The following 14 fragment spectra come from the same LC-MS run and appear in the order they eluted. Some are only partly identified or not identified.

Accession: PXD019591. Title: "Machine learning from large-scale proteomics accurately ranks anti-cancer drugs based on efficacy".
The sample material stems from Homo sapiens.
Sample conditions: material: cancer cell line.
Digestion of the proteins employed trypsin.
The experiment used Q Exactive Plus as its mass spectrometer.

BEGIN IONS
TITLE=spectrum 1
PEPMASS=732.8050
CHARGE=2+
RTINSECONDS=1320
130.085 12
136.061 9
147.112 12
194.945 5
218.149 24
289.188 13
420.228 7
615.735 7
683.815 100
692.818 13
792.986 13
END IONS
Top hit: SRS[Phospho]ESETSTMAAK
Chance of being right: 20%
Alternatives: SRSES[Phospho]ETSTMAAK (confidence 20%); S[Phospho]RSESETSTMAAK (confidence 15%); SRSESETS[Phospho]TMAAK (confidence 15%)
Fragment matches (first sequence):
mz,ion
130.085,y1-17
147.112,y1
218.149,y2
289.188,y3
420.228,y4
683.815,precursor-98^2

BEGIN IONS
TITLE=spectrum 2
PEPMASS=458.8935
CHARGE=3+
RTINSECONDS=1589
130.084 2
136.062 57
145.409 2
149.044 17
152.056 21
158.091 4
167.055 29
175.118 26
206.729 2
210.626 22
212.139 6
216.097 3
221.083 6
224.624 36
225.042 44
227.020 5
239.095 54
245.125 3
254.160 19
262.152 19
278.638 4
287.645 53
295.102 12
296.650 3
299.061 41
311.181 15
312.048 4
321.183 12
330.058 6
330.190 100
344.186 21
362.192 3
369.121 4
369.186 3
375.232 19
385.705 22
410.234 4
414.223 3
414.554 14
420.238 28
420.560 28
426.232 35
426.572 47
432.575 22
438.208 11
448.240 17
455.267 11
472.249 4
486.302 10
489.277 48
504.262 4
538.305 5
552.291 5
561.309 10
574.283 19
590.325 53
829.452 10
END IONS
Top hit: RPGHGS[Phospho]LTNISR
Chance of being right: 99%
Fragment matches:
mz,ion
158.091,y1-17
175.118,y1
224.624,b4^2
245.125,y2-17
254.160,b2
262.152,y2
287.645,b6-98^2
311.181,b3
344.186,b7-98^2
375.232,y3
426.232,precursor-98^3
448.240,b4
472.249,y4-17
489.277,y4
574.283,b6-98
590.325,y5
829.452,y8-98

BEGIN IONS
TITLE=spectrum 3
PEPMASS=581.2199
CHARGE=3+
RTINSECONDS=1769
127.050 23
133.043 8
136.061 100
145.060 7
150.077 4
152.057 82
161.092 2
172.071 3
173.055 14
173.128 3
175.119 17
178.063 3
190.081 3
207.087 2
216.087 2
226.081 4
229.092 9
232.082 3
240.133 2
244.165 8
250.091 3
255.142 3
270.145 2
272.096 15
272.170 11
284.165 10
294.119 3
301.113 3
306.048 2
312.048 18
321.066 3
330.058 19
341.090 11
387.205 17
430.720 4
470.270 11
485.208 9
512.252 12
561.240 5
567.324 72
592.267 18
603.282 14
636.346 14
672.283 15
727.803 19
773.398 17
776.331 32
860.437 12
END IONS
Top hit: GDQC[Carbamidomethyl]C[Carbamidomethyl]YSHS[Phospho]PPTPR
Chance of being right: 99%
Fragment matches:
mz,ion
133.043,imm C(cam)
145.060,a2
173.055,b2
175.119,y1
255.142,y2-17
272.170,y2
284.165,y5^2
301.113,b3
387.205,y7-98^2
430.720,y8-98^2
470.270,y4
512.252,y9-98^2
561.240,y9^2
567.324,y5
592.267,y10-98^2
636.346,y6-98
672.283,y11-98^2
773.398,y7-98
860.437,y8-98

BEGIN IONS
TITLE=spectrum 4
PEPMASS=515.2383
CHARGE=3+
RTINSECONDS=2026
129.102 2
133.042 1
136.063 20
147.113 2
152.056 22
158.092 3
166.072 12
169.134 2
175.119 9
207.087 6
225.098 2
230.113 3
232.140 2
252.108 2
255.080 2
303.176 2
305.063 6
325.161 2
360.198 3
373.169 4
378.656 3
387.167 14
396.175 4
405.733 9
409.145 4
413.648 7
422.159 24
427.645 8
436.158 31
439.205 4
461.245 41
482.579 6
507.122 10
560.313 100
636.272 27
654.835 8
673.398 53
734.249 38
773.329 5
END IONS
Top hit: HS[Phospho]SDINHLVTQGR
Chance of being right: 75%
Alternatives: HSS[Phospho]DINHLVTQGR (confidence 25%)
Fragment matches (first sequence):
mz,ion
158.092,y1-17
175.119,y1
207.087,b2-98
230.113,internal TQ
232.140,y2
252.108,internal NH
305.063,b2
360.198,y3
387.167,b7-98^2
405.733,y7^2
409.145,b4-98
427.645,b7-17^2
436.158,b7^2
461.245,y4
482.579,precursor-98^3
507.122,b4
560.313,y5
636.272,b6-98
654.835,y12-98^2
673.398,y6
734.249,b6
773.329,b7-98

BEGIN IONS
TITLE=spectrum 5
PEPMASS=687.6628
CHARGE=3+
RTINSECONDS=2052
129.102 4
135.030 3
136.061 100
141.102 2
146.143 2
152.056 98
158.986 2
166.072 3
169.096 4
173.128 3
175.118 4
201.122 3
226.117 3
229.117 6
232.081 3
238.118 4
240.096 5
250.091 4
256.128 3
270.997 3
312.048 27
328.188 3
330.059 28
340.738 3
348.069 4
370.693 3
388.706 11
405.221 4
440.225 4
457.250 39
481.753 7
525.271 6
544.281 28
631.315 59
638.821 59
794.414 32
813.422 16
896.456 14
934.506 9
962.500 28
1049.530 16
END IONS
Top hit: RPPGPTTSPASTS[Phospho]LSSPGQR
Chance of being right: 85%
Fragment matches:
mz,ion
175.118,y1
238.118,internal GPT-18
256.128,internal GPT
388.706,b8-18^2
440.225,y4-17
457.250,y4
481.753,b10^2
525.271,b11^2
544.281,y5
631.315,y6
794.414,b8
813.422,y8-98
934.506,a10
962.500,b10
1049.530,b11

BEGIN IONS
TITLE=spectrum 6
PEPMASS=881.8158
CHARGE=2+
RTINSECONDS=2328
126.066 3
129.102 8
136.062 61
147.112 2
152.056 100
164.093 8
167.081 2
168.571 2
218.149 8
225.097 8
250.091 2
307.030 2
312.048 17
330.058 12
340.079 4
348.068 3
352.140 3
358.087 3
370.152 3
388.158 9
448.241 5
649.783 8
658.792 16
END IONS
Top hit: YSHS[Phospho]YLS[Phospho]DSDTEAK
Chance of being right: 15%
Alternatives: YSHS[Phospho]YLSDS[Phospho]DTEAK (confidence 15%); YSHSY[Phospho]LS[Phospho]DSDTEAK (confidence 15%); YSHSYLS[Phospho]DS[Phospho]DTEAK (confidence 10%)
Fragment matches (first sequence):
mz,ion
129.102,y1-18
147.112,y1
218.149,y2
370.152,b3-18
388.158,b3
448.241,y4

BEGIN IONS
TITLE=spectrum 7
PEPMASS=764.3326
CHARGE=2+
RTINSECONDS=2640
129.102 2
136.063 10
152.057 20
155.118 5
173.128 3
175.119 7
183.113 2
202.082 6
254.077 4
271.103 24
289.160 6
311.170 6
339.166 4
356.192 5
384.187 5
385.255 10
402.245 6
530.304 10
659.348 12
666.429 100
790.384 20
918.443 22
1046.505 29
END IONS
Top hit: SNS[Phospho]IQQMEQLNR
Chance of being right: 95%
Alternatives: S[Phospho]NSIQQMEQLNR (confidence 5%)
Fragment matches (first sequence):
mz,ion
175.119,y1
202.082,b2
271.103,b3-98
289.160,y2
356.192,internal QLN
384.187,b4-98
402.245,y3
530.304,y4
659.348,y5
790.384,y6
918.443,y7
1046.505,y8

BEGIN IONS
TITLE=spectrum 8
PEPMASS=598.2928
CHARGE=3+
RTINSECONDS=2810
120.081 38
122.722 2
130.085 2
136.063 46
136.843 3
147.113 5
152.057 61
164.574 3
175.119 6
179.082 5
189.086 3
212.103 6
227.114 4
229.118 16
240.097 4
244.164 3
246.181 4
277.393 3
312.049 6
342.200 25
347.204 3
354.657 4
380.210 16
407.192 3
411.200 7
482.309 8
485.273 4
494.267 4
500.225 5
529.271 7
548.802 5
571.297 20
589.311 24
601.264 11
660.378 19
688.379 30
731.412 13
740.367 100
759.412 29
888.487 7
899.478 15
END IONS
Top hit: SRPFTVAASFQS[Phospho]TSVK
Chance of being right: 40%
Alternatives: SRPFTVAASFQSTS[Phospho]VK (confidence 30%); SRPFTVAASFQST[Phospho]SVK (confidence 15%)
Fragment matches (first sequence):
mz,ion
120.081,imm F
130.085,y1-17
147.113,y1
227.114,b2-17
246.181,y2
380.210,b7^2
571.297,b5-18
589.311,b5
601.264,y5
660.378,a6
688.379,b6
759.412,b7
899.478,b9-18

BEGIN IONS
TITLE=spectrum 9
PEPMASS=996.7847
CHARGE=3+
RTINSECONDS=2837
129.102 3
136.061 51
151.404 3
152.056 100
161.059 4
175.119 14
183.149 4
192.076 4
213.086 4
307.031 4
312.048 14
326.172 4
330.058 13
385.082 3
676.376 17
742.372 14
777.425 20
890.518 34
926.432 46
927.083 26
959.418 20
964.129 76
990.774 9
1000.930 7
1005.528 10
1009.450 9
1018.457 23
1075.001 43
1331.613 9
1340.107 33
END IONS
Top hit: LPDSSNKIEEDRC[Carbamidomethyl]SNS[Phospho]ADITGPSFIR
Chance of being right: 50%
Alternatives: LPDSSNKIEEDRC[Carbamidomethyl]S[Phospho]NSADITGPSFIR (confidence 40%)
Fragment matches (first sequence):
mz,ion
175.119,y1
183.149,a2
213.086,internal PD
326.172,b3
676.376,y6
742.372,b7
777.425,y7
890.518,y8
964.129,precursor-98^3
990.774,precursor-18^3
1000.930,b18-98^2
1005.528,y9
1018.457,y18-98^2
1075.001,y19-98^2

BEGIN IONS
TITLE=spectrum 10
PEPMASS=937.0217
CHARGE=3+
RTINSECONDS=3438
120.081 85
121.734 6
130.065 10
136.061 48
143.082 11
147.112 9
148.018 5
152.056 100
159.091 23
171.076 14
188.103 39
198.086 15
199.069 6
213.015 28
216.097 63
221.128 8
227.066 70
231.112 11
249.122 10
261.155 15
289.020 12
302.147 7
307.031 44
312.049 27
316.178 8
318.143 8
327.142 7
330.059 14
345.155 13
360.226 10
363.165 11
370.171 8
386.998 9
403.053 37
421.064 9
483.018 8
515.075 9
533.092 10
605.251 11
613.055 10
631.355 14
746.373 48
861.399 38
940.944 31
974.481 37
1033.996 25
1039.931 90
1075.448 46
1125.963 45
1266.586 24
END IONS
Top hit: NTFTAWS[Phospho]DEES[Phospho]DYEIDDRDVNK
Chance of being right: 55%
Alternatives: NTFT[Phospho]AWS[Phospho]DEESDYEIDDRDVNK (confidence 25%); NTFT[Phospho]AWSDEES[Phospho]DYEIDDRDVNK (confidence 10%)
Fragment matches (first sequence):
mz,ion
120.081,imm F
147.112,y1
159.091,imm W
188.103,a2
198.086,b2-18
199.069,b2-17
216.097,b2
261.155,y2
316.178,y5^2
345.155,b3-18
360.226,y3
363.165,b3
631.355,y5
746.373,y6
861.399,y7
974.481,y8
1266.586,y10

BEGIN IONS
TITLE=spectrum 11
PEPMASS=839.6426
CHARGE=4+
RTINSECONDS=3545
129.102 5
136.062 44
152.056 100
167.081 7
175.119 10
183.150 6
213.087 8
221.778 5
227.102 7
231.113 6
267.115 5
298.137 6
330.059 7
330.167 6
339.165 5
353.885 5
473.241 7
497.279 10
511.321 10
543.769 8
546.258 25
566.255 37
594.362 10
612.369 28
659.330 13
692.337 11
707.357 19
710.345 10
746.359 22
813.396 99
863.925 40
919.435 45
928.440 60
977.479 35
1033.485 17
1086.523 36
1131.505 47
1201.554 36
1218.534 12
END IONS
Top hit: KTVS[Phospho]LTPS[Phospho]PTTQVETPDLVDHDNTSPLFR
Chance of being right: 25%
Alternatives: KTVSLT[Phospho]PS[Phospho]PTTQVETPDLVDHDNTSPLFR (confidence 25%); KT[Phospho]VSLTPS[Phospho]PTTQVETPDLVDHDNTSPLFR (confidence 20%)
Fragment matches (first sequence):
mz,ion
175.119,y1
213.087,internal PD
330.167,internal VET
511.321,b5-98
543.769,y9^2
612.369,b6-98
692.337,b6-18
707.357,y12^2
710.345,b6
813.396,y14^2
863.925,y15^2
919.435,y16-18^2
928.440,y16^2
1033.485,y18-17^2
1086.523,y9
1201.554,y10

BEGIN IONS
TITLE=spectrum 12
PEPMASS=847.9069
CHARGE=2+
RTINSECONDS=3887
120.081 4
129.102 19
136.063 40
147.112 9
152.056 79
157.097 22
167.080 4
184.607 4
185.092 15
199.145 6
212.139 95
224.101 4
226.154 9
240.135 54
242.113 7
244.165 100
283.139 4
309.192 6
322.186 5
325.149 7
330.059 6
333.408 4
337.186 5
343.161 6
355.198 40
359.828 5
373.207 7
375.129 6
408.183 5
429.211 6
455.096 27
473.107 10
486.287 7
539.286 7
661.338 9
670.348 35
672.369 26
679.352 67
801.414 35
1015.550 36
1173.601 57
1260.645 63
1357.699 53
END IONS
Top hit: GS[Phospho]LPSGTTIEWLEPK
Chance of being right: 99%
Fragment matches:
mz,ion
129.102,y1-18
147.112,y1
157.097,internal PS-28
167.080,internal PS-18
185.092,internal PS
224.101,internal PSG-18
226.154,y2-18
240.135,b3-98
242.113,internal PSG
244.165,y2
337.186,b4-98
343.161,internal PSGT
355.198,y3-18
373.207,y3
429.211,internal IEW
486.287,y4
670.348,y12-18^2
672.369,y5
679.352,y12^2
801.414,y6
1015.550,y8
1173.601,y10
1260.645,y11
1357.699,y12

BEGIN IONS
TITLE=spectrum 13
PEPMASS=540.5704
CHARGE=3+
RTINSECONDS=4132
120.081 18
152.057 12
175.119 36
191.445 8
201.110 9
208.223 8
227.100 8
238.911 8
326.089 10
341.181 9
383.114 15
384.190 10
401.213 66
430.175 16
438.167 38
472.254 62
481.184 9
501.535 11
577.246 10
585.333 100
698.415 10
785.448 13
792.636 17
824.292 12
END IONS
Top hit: S[Phospho]MSAAFC[Carbamidomethyl]SLLAPER
Chance of being right: 65%
Alternatives: SMS[Phospho]AAFC[Carbamidomethyl]SLLAPER (confidence 35%)
Fragment matches (first sequence):
mz,ion
120.081,imm F
175.119,y1
201.110,y3^2
227.100,internal PE
384.190,y3-17
401.213,y3
430.175,b5-98
472.254,y4
577.246,b6-98
585.333,y5
698.415,y6
785.448,y7

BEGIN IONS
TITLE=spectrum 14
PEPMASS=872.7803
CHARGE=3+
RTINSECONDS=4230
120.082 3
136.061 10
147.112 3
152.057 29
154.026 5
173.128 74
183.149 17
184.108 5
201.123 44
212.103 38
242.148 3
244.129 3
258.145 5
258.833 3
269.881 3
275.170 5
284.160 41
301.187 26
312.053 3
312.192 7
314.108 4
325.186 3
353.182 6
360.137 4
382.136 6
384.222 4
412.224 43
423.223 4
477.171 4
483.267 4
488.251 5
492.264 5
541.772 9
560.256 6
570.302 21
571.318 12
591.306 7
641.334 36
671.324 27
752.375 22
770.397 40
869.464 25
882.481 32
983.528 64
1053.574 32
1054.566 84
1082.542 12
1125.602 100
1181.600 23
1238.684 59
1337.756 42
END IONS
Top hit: SLT[Phospho]QPITTEEVVIAATLQASAHQK
Chance of being right: 75%
Alternatives: S[Phospho]LTQPITTEEVVIAATLQASAHQK (confidence 15%)
Fragment matches (first sequence):
mz,ion
147.112,y1
173.128,a2
201.123,b2
242.148,internal LQ
244.129,internal AAT
258.145,y2-17
275.170,y2
284.160,b3-98
312.192,internal PIT
360.137,internal TEE
382.136,b3
412.224,y3
483.267,y4
492.264,y9^2
570.302,y5
641.334,y6
671.324,internal PITTEE
752.375,y7-17
882.481,y8
983.528,y9
1054.566,y10
1082.542,b10-98
1125.602,y11
1181.600,b11-98
1238.684,y12
1337.756,y13